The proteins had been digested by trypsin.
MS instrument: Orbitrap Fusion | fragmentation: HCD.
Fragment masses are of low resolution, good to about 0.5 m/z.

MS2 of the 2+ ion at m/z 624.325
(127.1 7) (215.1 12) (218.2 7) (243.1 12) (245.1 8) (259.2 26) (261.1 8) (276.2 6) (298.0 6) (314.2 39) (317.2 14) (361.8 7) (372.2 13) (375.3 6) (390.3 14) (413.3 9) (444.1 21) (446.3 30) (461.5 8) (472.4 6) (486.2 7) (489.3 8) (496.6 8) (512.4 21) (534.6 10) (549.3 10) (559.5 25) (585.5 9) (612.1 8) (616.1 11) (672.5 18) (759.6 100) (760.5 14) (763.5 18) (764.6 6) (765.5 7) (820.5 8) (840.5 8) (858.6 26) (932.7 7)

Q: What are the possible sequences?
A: GSNMVSLIEAAR
Estimated confidence: very strong, 99%

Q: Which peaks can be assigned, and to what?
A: y7 at 759.6, y4 at 446.3, b3 at 259.2, y8 at 858.6, y5 at 559.5, y6 at 672.5, y3 at 317.2, y7 isotope at 760.5, b4 at 390.3, b4-H2O at 372.2, b5 at 489.3, y8-H2O at 840.5, b2-H2O at 127.1, b5-NH3 at 472.4

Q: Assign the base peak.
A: It is y7 at m/z 759.6: the last 7 residues (SLIEAAR), charge 1+.